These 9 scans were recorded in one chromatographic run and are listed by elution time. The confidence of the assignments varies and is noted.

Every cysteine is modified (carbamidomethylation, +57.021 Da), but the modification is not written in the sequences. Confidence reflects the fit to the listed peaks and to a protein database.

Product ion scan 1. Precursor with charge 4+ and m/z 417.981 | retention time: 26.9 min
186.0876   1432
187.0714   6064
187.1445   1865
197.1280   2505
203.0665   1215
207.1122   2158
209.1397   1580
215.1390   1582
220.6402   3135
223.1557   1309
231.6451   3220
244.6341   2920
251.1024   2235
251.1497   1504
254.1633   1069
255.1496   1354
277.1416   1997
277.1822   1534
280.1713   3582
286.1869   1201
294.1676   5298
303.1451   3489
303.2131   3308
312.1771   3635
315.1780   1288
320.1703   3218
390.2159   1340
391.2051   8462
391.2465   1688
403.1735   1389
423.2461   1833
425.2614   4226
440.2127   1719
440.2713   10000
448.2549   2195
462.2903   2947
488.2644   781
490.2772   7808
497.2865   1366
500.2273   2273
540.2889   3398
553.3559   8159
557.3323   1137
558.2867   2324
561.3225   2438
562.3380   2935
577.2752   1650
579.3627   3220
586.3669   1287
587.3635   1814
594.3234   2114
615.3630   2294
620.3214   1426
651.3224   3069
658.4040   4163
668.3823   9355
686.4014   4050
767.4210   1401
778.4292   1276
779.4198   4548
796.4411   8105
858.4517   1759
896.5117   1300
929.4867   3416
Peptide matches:
1) DAAYRVPVQDLHRK with an M+1 precursor - very strong, 99%
Bonds covered: 8 of 13 | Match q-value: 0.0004
Marked peaks: y3 = 440.2713 | y5 = 668.3823 | internal AYR = 391.2051 | y4 = 553.3559 | y6 = 796.4411 | internal AYRV = 490.2772 | b2 = 187.0714 | y6-NH3 = 779.4198 | y2 = 303.2131 | y3²⁺ = 220.6402 | y10-H2O²⁺ = 615.3630 | y7²⁺ = 448.2549 | y3-NH3 = 423.2461 | internal PVQD = 440.2127 | b5 = 577.2752 | y4²⁺ = 277.1822 | y6-NH3²⁺ = 390.2159 | y6-H2O = 778.4292 | y2-NH3 = 286.1869 | y8-NH3²⁺ = 488.2644

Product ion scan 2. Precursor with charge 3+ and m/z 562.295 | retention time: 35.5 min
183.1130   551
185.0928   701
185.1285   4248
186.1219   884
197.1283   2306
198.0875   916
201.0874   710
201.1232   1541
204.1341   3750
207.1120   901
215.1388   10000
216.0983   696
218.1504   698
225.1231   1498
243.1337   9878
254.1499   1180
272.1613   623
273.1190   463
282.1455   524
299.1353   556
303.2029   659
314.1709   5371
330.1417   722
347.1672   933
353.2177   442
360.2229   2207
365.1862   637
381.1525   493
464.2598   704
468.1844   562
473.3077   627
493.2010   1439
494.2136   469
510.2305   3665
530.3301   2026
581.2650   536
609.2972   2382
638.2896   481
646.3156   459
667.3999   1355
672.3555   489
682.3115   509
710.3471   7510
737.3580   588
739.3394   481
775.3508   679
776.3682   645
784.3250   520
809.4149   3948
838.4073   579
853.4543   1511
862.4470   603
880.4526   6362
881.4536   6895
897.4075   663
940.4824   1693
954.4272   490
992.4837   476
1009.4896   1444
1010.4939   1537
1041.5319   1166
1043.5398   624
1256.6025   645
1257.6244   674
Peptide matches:
1) AIELGGTTSGEHGIGVGK with an M+2 precursor - very strong, 99%
Bonds covered: 10 of 17 | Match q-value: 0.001
Marked peaks: b3 = 314.1709 | b2 = 185.1285 | y2 = 204.1341 | y4 = 360.2229 | y6 = 530.3301 | y10 = 940.4824 | y9 = 853.4543 | y11 = 1041.5319 | internal GGT-H2O = 198.0875 | y2-H2O = 186.1219 | internal GGT = 216.0983 | y3 = 303.2029 | y5 = 473.3077 | internal GEHG = 381.1525

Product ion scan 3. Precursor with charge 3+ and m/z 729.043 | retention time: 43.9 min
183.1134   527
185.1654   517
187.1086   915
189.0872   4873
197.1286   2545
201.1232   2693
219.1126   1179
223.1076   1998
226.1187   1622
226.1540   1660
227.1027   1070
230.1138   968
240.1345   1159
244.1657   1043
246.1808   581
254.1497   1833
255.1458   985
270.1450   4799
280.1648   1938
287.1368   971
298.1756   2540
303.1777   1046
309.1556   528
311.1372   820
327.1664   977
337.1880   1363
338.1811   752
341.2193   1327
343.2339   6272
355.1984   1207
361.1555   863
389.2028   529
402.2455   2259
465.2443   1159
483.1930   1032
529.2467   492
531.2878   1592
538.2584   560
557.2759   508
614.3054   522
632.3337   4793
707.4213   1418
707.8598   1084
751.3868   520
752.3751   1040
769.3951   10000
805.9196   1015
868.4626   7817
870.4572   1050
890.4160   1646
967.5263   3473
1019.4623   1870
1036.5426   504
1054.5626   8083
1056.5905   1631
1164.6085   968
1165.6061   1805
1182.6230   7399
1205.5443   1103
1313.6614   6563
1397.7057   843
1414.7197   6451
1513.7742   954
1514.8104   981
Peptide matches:
1) TSVTGAGPVTMQSVVHTEVQR with an M+1 precursor - very strong, 99%
Bonds covered: 15 of 20 | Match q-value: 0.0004
Marked peaks: y6 = 769.3951 | y9 = 1054.5626 | y7 = 868.4626 | y10 = 1182.6230 | y11 = 1313.6614 | y12 = 1414.7197 | b2 = 189.0872 | b3-H2O = 270.1450 | y5 = 632.3337 | y8 = 967.5263 | internal VT = 201.1232 | internal PV = 197.1286 | internal PVT = 298.1756 | y3 = 402.2455 | internal PVT-H2O = 280.1648 | internal GPV = 254.1497 | y10-H2O 13C = 1165.6061 | internal AGP = 226.1187 | y4 = 531.2878 | internal GPVT = 355.1984 | y12²⁺ = 707.8598 | y2 = 303.1777 | y6-NH3 = 752.3751 | y14²⁺ = 805.9196 | internal TGAG = 287.1368 | internal TGA = 230.1138 | y10-H2O = 1164.6085 | y13 = 1513.7742 | internal SV = 187.1086 | internal TMQ = 361.1555 | b15-H2O = 1397.7057 | internal VHT = 338.1811 | b4 = 389.2028 | internal VT-H2O = 183.1134 | y6-H2O = 751.3868 | internal PVTMQ = 557.2759

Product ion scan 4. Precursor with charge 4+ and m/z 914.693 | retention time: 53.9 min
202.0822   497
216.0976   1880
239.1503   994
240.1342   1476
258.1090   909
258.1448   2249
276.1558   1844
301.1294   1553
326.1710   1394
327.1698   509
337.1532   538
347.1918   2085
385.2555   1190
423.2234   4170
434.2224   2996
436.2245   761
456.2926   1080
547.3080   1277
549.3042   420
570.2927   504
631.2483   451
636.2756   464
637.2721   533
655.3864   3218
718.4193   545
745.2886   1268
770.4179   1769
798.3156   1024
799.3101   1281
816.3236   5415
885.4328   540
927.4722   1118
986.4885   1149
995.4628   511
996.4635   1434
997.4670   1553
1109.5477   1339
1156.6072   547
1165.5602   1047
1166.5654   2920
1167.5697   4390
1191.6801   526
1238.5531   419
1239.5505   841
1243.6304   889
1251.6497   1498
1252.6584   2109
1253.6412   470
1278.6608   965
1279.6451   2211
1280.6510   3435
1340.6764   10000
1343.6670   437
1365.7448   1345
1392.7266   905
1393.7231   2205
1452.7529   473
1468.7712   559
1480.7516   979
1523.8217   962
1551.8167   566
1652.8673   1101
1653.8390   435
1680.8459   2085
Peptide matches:
1) YHSNENAPPLDFSQLDAASQKPSGLTDDAQAPIR with an M+2 precursor - moderate, 80%
2) YHSNENAPPLDFSQ(deam)LDAASQKPSGLTDDAQAPIR with an M+1 precursor - very weak, 5%
Deamidation and a 13C precursor both add about 1 Da.
Marked peaks (first sequence): y13 = 1340.6764 | b7 = 816.3236 | internal PPLD = 423.2234 | y6 = 655.3864 | y8-H2O²⁺ = 434.2224 | internal SGL = 258.1448 | y7 = 770.4179 | b2 = 301.1294 | internal SGL-H2O = 240.1342 | internal PLD = 326.1710 | b7-NH3 = 799.3101 | b6 = 745.2886 | y3 = 385.2555 | y9 = 986.4885 | y4 = 456.2926 | b7-H2O = 798.3156 | internal DAA = 258.1090 | y12 = 1243.6304 | b11 13C = 1239.5505 | y14 = 1468.7712 | y11 = 1156.6072 | y8 = 885.4328 | y11-NH3²⁺ = 570.2927 | b5 = 631.2483 | b11 = 1238.5531

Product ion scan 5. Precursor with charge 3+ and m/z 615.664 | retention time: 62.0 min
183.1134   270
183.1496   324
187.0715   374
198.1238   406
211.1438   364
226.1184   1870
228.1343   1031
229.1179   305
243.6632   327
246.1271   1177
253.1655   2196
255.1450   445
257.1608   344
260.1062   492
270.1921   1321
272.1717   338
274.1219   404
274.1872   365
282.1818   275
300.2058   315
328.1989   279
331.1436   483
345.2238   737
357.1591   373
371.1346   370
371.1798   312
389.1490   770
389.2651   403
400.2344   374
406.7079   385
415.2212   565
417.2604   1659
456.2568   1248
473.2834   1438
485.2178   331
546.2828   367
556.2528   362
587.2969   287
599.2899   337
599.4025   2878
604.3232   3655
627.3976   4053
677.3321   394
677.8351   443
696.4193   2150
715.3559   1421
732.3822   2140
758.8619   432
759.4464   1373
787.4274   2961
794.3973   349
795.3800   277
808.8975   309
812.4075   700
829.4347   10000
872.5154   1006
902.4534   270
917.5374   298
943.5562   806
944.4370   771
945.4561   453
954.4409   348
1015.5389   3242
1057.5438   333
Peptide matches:
1) IRFPLCIDPQMQAVR with an M+1 precursor - very strong, 99%
Bonds covered: 10 of 14 | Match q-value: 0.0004
Marked peaks: y7 = 829.4347 | b5 = 627.3976 | y5 = 604.3232 | b8 = 1015.5389 | b6 = 787.4274 | a5 = 599.4025 | b2-NH3 = 253.1655 | y6 = 732.3822 | internal PQ = 226.1184 | b3 = 417.2604 | y4 = 473.2834 | y6-NH3 = 715.3559 | b2 = 270.1921 | y4-NH3 = 456.2568 | internal LC-CO = 246.1271 | internal CID = 389.1490 | y3 = 345.2238 | y7-NH3 = 812.4075 | y7²⁺ = 415.2212 | internal QM = 260.1062 | internal MQA = 331.1436 | b11-NH3²⁺ = 677.8351 | internal PQ-CO = 198.1238 | internal LC = 274.1219 | a3 = 389.2651 | y7-NH3²⁺ = 406.7079 | b3-NH3 = 400.2344 | internal PQM = 357.1591 | y2 = 274.1872 | internal PL = 211.1438 | internal PQMQA = 556.2528 | y2-NH3 = 257.1608 | internal PLCID = 599.2899 | y9 = 1057.5438 | internal PQMQ = 485.2178 | internal PL-CO = 183.1496 | internal ID = 229.1179 | y5-NH3 = 587.2969 | y3-NH3 = 328.1989

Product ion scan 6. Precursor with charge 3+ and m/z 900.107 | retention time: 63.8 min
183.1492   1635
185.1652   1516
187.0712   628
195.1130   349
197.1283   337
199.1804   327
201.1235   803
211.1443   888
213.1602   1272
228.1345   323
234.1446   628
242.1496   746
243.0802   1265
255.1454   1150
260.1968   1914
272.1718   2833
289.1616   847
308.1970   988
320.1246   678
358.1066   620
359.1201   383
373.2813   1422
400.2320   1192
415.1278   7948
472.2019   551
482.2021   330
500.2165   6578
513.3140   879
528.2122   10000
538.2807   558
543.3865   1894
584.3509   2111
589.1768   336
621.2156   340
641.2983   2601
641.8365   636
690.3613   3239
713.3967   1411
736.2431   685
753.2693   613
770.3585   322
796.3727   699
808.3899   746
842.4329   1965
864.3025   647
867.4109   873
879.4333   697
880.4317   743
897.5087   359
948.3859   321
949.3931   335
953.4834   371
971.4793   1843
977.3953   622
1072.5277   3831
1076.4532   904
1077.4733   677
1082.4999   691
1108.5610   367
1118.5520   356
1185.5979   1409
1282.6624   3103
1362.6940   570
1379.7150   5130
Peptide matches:
1) LVFGDGEDDQLQPPLTEEEALQPR with an M+2 precursor - strong, 95%
Bonds covered: 13 of 23 | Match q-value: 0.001
Marked peaks: y12 = 1379.7150 | y9 = 1072.5277 | y12²⁺ = 690.3613 | y11 = 1282.6624 | y2 = 272.1718 | y5 = 584.3509 | y7 = 842.4329 | y8 = 971.4793 | a2 = 185.1652 | y6 = 713.3967 | b2 = 213.1602 | y3 = 400.2320 | y2-NH3 = 255.1454 | internal PPL = 308.1970 | b10 = 1076.4532 | y4 = 513.3140 | internal FGD = 320.1246 | y11²⁺ = 641.8365 | y12-NH3 = 1362.6940 | internal DDQL = 472.2019 | internal DDQ = 359.1201 | b9 13C = 949.3931 | b9 = 948.3859

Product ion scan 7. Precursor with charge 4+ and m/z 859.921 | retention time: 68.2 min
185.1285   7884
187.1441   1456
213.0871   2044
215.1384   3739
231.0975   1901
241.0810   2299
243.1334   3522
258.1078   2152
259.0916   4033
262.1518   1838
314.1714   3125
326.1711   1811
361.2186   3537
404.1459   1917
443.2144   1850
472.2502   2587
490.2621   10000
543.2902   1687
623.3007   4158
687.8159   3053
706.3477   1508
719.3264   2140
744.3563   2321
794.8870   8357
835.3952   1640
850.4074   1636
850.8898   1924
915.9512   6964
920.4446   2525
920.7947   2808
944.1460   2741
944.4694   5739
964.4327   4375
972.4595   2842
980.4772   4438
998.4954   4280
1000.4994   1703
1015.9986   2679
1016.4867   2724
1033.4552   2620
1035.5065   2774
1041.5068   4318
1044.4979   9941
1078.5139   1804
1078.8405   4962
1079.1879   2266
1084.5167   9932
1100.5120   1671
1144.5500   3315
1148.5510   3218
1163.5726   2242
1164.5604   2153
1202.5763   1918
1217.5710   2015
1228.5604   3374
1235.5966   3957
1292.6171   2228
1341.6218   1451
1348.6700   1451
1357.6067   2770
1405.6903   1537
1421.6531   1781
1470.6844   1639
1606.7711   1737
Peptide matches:
1) AIEEYASRLDSLGAELETIEQQNRNDEVSR with an M+1 precursor - very strong, 99%
Bonds covered: 20 of 29 | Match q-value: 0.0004
Marked peaks: y4 = 490.2621 | y18²⁺ = 1044.4979 | y28³⁺ = 1084.5167 | y13²⁺ = 794.8870 | b2 = 185.1285 | y15²⁺ = 915.9512 | b25³⁺ = 944.4694 | y16²⁺ = 980.4772 | y27³⁺ = 1041.5068 | y26³⁺ = 998.4954 | y10²⁺ = 623.3007 | internal EE = 259.0916 | b11 = 1235.5966 | internal TI = 215.1384 | y3 = 361.2186 | internal IE = 243.1334 | y10-NH3 = 1228.5604 | y20²⁺ = 1144.5500 | b10 = 1148.5510 | b3 = 314.1714 | y11²⁺ = 687.8159 | y8-NH3 = 972.4595 | y18-H2O²⁺ = 1035.5065 | y11-NH3 = 1357.6067 | y25³⁺ = 944.1460 | b9-NH3 = 1016.4867 | y17²⁺ = 1015.9986 | y4-H2O = 472.2502 | b8 = 920.4446 | y12²⁺ = 744.3563 | internal EE-H2O = 241.0810 | internal EQ = 258.1078 | y6 = 719.3264 | internal ET-H2O = 213.0871 | b11-H2O = 1217.5710 | y14-NH3²⁺ = 850.8898 | internal ET = 231.0975 | b4 = 443.2144 | y2 = 262.1518 | y9-NH3 = 1100.5120 | y12-NH3 = 1470.6844 | y14-H2O²⁺ = 850.4074 | b13 = 1405.6903 | internal TI-CO = 187.1441 | b12 = 1348.6700

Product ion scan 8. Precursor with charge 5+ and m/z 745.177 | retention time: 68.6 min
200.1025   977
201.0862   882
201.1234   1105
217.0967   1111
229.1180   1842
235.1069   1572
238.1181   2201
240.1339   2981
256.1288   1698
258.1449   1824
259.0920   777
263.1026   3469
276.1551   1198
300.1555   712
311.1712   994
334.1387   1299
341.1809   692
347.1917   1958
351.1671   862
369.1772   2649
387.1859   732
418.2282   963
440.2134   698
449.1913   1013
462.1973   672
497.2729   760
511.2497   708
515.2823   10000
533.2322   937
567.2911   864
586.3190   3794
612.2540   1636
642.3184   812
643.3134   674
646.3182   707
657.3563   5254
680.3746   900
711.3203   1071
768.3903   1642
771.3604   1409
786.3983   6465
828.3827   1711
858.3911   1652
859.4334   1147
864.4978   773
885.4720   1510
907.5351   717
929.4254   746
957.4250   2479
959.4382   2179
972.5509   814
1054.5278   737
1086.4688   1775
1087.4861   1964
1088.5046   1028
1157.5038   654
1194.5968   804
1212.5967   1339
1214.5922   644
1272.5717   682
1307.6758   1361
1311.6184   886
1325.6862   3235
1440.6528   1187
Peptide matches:
1) FDAQALLSAHGTIPASVEADQREVEEAVEAAPAAEK with an M+1 precursor - strong, 90%
Bonds covered: 17 of 35 | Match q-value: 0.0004
Marked peaks: y5 = 515.2823 | y8 = 786.3983 | y7 = 657.3563 | y6 = 586.3190 | b2 = 263.1026 | b13 = 1325.6862 | internal AAP = 240.1339 | internal EAAP = 369.1772 | internal PAS-H2O = 238.1181 | y3 = 347.1917 | internal VE = 229.1180 | y5²⁺ = 258.1449 | internal PAS = 256.1288 | y8-H2O = 768.3903 | a2 = 235.1069 | y9 = 885.4720 | b13-H2O = 1307.6758 | b12 = 1212.5967 | b3 = 334.1387 | y2 = 276.1551 | internal LS = 201.1234 | internal AAPA = 311.1712 | internal AQ = 200.1025 | y4 = 418.2282 | b5 = 533.2322 | internal EA = 201.0862 | b12-H2O = 1194.5968 | internal EE = 259.0920 | y5-H2O = 497.2729 | b10 = 1054.5278 | internal ASVE = 387.1859 | internal VEA = 300.1555 | b6 = 646.3182 | b4 = 462.1973 | y12 = 1214.5922

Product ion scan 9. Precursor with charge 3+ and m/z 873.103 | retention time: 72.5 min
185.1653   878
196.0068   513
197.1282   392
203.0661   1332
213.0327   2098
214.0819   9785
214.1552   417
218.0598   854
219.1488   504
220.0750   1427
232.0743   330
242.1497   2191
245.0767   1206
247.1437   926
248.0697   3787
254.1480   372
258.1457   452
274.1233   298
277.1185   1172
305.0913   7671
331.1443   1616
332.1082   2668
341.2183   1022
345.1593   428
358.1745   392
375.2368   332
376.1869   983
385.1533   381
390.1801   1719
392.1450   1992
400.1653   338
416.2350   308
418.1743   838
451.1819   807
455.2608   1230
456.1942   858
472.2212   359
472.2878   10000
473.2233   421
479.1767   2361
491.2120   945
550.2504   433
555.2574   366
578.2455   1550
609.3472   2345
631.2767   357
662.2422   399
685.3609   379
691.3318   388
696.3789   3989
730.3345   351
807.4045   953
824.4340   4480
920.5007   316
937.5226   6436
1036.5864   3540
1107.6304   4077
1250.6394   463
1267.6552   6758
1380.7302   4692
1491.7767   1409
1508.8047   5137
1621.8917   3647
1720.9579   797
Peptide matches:
1) SCGLSDEFVIQLCAVLQSHPSIR with an M+1 precursor - very strong, 99%
Bonds covered: 16 of 22 | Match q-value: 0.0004
Marked peaks: y4 = 472.2878 | b3 = 305.0913 | y11 = 1267.6552 | y8 = 937.5226 | y13 = 1508.8047 | y12 = 1380.7302 | y7 = 824.4340 | y10 = 1107.6304 | y6 = 696.3789 | b2 = 248.0697 | y14 = 1621.8917 | y9 = 1036.5864 | internal SDE = 332.1082 | internal SDEF = 479.1767 | y5 = 609.3472 | internal IQ = 242.1497 | internal DEF = 392.1450 | a4 = 390.1801 | internal CGL = 331.1443 | a2 = 220.0750 | y13-NH3 = 1491.7767 | internal SD = 203.0661 | y4-NH3 = 455.2608 | internal DE = 245.0767 | internal EF = 277.1185 | internal VIQ = 341.2183 | internal EFV = 376.1869 | y7-NH3 = 807.4045 | internal DEFV = 491.2120 | internal FV = 247.1437 | internal CG = 218.0598 | b4 = 418.1743 | y15 = 1720.9579 | internal FV-CO = 219.1488 | y11-NH3 = 1250.6394 | internal GLS = 258.1457 | internal LCA = 345.1593 | internal IQ-CO = 214.1552 | internal EFV-H2O = 358.1745 | b4-H2O = 400.1653 | y3 = 375.2368 | internal CA = 232.0743 | y8-NH3 = 920.5007 | internal LC = 274.1233

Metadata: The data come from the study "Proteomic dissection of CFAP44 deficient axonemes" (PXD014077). Organism of origin: Leishmania mexicana MHOM/GT/2001/U1103. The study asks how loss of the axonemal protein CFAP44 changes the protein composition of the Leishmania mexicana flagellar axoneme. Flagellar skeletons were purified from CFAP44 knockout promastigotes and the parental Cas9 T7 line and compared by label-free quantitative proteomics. Digestion was done with trypsin. Tandem mass spectra were obtained on Q Exactive by means of HCD fragmentation.